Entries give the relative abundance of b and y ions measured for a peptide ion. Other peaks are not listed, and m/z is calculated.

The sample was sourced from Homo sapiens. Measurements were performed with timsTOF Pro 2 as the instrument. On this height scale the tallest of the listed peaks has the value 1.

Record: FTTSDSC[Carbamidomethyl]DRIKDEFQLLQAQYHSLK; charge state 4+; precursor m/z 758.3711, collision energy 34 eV
-----
  [249.123,0.443] <b2>
  [347.229,0.416] <y3>
  [388.208,0.620] <y6(2+)>
  [423.727,0.502] <y7(2+)>
  [484.288,0.407] <y4>
  [487.756,0.394] <y8(2+)>
  [544.298,0.443] <y9(2+)>
  [647.351,0.625] <y5>
  [656.304,0.430] <b11(2+)>
  [775.410,0.425] <y6>
  [778.338,0.344] <b13(2+)>
  [846.447,0.529] <y7>
  [860.439,0.502] <y14(2+)>
  [914.320,0.339] <b8>
  [915.902,1.000] <b15(2+)>
  [972.444,0.394] <b16(2+)>
  [974.505,0.326] <y8>
  [1028.986,0.339] <b17(2+)>
  [1087.589,0.240] <y9>
  [1183.505,0.231] <b10>
  [1200.674,0.380] <y10>
  [1328.732,0.276] <y11>
  [1426.627,0.195] <b12>
-----

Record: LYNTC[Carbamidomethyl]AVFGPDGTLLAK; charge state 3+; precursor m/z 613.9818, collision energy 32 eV
-----
  [277.155,0.538] <b2>
  [331.234,0.533] <y3>
  [391.198,0.357] <b3>
  [407.737,1.000] <y8(2+)>
  [436.248,0.388] <y9(2+)>
  [444.318,0.256] <y4>
  [492.245,0.247] <b4>
  [509.782,0.903] <y10(2+)>
  [545.366,0.295] <y5>
  [602.387,0.388] <y6>
  [652.276,0.247] <b5>
  [717.414,0.793] <y7>
  [723.313,0.317] <b6>
  [725.374,0.392] <y14(2+)>
  [814.467,0.401] <y8>
  [822.381,0.335] <b7>
  [871.488,0.661] <y9>
  [1018.557,0.485] <y10>
-----

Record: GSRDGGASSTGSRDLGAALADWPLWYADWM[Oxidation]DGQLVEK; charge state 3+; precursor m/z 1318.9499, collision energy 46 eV
-----
  [1020.434,0.946] <b12>
  [1176.535,0.984] <b13>
  [1243.096,1.000] <b25(2+)>
  [1291.562,0.140] <b14>
  [1332.644,0.961] <y23(2+)>
  [1511.724,0.644] <y26(2+)>
-----

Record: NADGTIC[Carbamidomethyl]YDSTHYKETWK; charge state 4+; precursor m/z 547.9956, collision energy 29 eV
-----
  [301.114,0.346] <b3>
  [333.192,0.343] <y2>
  [358.136,0.176] <b4>
  [427.724,0.362] <y6(2+)>
  [434.240,0.322] <y3>
  [459.183,0.370] <b5>
  [496.253,0.146] <y7(2+)>
  [546.777,0.399] <y8(2+)>
  [563.282,0.157] <y4>
  [572.267,0.245] <b6>
  [590.293,0.388] <y9(2+)>
  [647.807,1.000] <y10(2+)>
  [691.377,0.152] <y5>
  [729.338,0.965] <y11(2+)>
  [732.298,0.295] <b7>
  [809.354,0.782] <y12(2+)>
  [854.441,0.144] <y6>
  [865.896,0.399] <y13(2+)>
  [878.368,0.109] <b15(2+)>
  [895.361,0.231] <b8>
  [944.930,0.207] <y15(2+)>
  [991.500,0.199] <y7>
  [1010.388,0.183] <b9>
  [1092.547,0.080] <y8>
  [1179.579,0.170] <y9>
  [1294.606,0.176] <y10>
-----

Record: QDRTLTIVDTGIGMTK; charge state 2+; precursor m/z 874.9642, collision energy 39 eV
-----
  [248.160,0.408] <y2>
  [379.201,0.098] <y3>
  [400.194,0.359] <b3>
  [436.222,0.886] <y4>
  [501.242,0.375] <b4>
  [606.328,0.234] <y6>
  [707.376,1.000] <y7>
  [715.373,0.402] <b6>
  [822.403,0.359] <y8>
  [828.457,0.500] <b7>
  [921.471,0.625] <y9>
  [927.526,0.728] <b8>
  [1034.555,0.261] <y10>
  [1042.553,0.326] <b9>
  [1135.603,0.120] <y11>
  [1143.600,0.457] <b10>
  [1200.622,0.332] <b11>
  [1248.687,0.321] <y12>
  [1313.706,0.266] <b12>
-----

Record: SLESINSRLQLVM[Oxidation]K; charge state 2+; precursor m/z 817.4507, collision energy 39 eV
-----
  [294.148,0.299] <y2>
  [330.166,0.896] <b3>
  [393.217,0.935] <y3>
  [417.198,0.831] <b4>
  [506.301,0.506] <y4>
  [634.359,0.766] <y5>
  [887.458,0.416] <b8>
  [990.576,0.974] <y8>
  [1000.542,1.000] <b9>
  [1104.619,0.649] <y9>
  [1217.703,0.117] <y10>
  [1241.685,0.805] <b11>
  [1340.753,0.520] <b12>
  [1487.789,0.403] <b13>
-----

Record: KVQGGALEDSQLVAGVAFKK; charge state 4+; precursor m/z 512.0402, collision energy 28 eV
-----
  [275.208,0.193] <y2>
  [356.229,0.260] <b3>
  [360.724,0.225] <y7(2+)>
  [413.251,0.188] <b4>
  [422.276,0.188] <y3>
  [449.735,0.254] <b9(2+)>
  [470.272,0.191] <b5>
  [493.313,0.203] <y4>
  [530.829,0.281] <y10(2+)>
  [541.309,1.000] <b6>
  [574.345,0.221] <y11(2+)>
  [592.382,0.209] <y5>
  [631.859,0.197] <y12(2+)>
  [649.403,0.629] <y6>
  [654.393,0.299] <b7>
  [696.380,0.205] <y13(2+)>
  [720.440,0.582] <y7>
  [727.386,0.250] <b15(2+)>
  [783.436,0.119] <b8>
  [816.951,0.191] <y16(2+)>
  [819.509,0.295] <y8>
  [898.463,0.121] <b9>
  [932.593,0.229] <y9>
  [959.026,0.211] <y19(2+)>
  [985.495,0.162] <b10>
  [1113.553,0.041] <b11>
-----

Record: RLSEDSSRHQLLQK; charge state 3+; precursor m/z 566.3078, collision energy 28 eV
-----
  [388.255,0.584] <y3>
  [466.233,0.591] <b8(2+)>
  [486.267,0.352] <b4>
  [501.340,0.873] <y4>
  [534.763,0.711] <b9(2+)>
  [548.815,1.000] <y9(2+)>
  [598.792,0.831] <b10(2+)>
  [601.294,0.634] <b5>
  [606.328,0.922] <y10(2+)>
  [655.334,0.845] <b11(2+)>
  [711.876,0.246] <b12(2+)>
  [766.457,0.493] <y6>
  [775.905,0.549] <b13(2+)>
  [1096.622,0.683] <y9>
-----

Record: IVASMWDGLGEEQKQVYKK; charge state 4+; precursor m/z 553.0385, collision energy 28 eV
-----
  [371.229,0.513] <b4>
  [438.271,0.360] <y3>
  [461.279,0.348] <y7(2+)>
  [502.269,0.311] <b5>
  [525.801,0.427] <y8(2+)>
  [537.340,0.251] <y4>
  [590.322,0.120] <y9(2+)>
  [618.833,0.506] <y10(2+)>
  [675.375,0.236] <y11(2+)>
  [688.349,0.311] <b6>
  [703.886,1.000] <y12(2+)>
  [761.399,0.483] <y13(2+)>
  [793.493,0.333] <y6>
  [854.439,0.461] <y14(2+)>
  [860.397,0.300] <b8>
  [921.552,0.187] <y7>
  [963.475,0.509] <y16(2+)>
  [998.993,0.300] <y17(2+)>
  [1050.594,0.300] <y8>
  [1236.658,0.363] <y10>
-----

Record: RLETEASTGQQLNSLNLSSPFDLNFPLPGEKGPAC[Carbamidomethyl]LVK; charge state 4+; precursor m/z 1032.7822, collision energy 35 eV
-----
  [601.294,0.083] <b11(2+)>
  [657.836,0.934] <b12(2+)>
  [700.362,0.851] <b6>
  [758.374,1.000] <b14(2+)>
  [787.394,0.703] <b7>
  [814.916,0.504] <b15(2+)>
  [928.479,0.157] <b17(2+)>
  [971.995,0.851] <b18(2+)>
  [1015.511,0.661] <b19(2+)>
  [1050.053,0.703] <y19(2+)>
  [1093.569,0.628] <y20(2+)>
  [1137.085,0.876] <y21(2+)>
  [1137.572,0.810] <b21(2+)>
  [1193.627,0.562] <y22(2+)>
  [1250.649,0.496] <y23(2+)>
  [1251.627,0.455] <b23(2+)>
  [1307.191,0.438] <y24(2+)>
-----

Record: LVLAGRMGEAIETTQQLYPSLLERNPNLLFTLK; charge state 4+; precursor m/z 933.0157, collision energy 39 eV
-----
  [326.244,0.342] <b3>
  [361.245,0.446] <y3>
  [397.281,0.352] <b4>
  [399.736,0.421] <b8(2+)>
  [499.776,0.733] <b10(2+)>
  [508.313,0.178] <y4>
  [556.318,0.842] <b11(2+)>
  [620.840,0.579] <b12(2+)>
  [671.363,0.381] <b13(2+)>
  [721.887,0.782] <b14(2+)>
  [741.444,0.460] <b7>
  [785.917,0.535] <b15(2+)>
  [798.465,0.549] <b8>
  [829.485,0.540] <y14(2+)>
  [849.946,0.555] <b16(2+)>
  [878.012,0.782] <y15(2+)>
  [906.488,0.456] <b17(2+)>
  [927.508,0.431] <b9>
  [959.543,1.000] <y16(2+)>
  [988.020,0.356] <b18(2+)>
  [998.545,0.426] <b10>
  [1016.086,0.653] <y17(2+)>
  [1080.062,0.322] <b20(2+)>
  [1080.115,0.718] <y18(2+)>
  [1111.629,0.450] <b11>
  [1136.604,0.386] <b21(2+)>
  [1144.144,0.292] <y19(2+)>
  [1194.668,0.104] <y20(2+)>
  [1240.672,0.312] <b12>
  [1245.192,0.515] <y21(2+)>
  [1309.713,0.297] <y22(2+)>
  [1341.719,0.411] <b13>
  [1392.739,0.406] <b25(2+)>
  [1442.767,0.698] <b14>
-----

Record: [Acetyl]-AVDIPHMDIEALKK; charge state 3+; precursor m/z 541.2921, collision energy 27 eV
-----
  [542.795,0.896] <y9(2+)>
  [591.321,0.464] <y10(2+)>
  [647.863,1.000] <y11(2+)>
  [701.456,0.246] <y6>
  [705.376,0.703] <y12(2+)>
  [754.911,0.253] <y13(2+)>
  [816.483,0.253] <y7>
  [947.523,0.426] <y8>
  [1084.582,0.142] <y9>
  [1181.635,0.180] <y10>
-----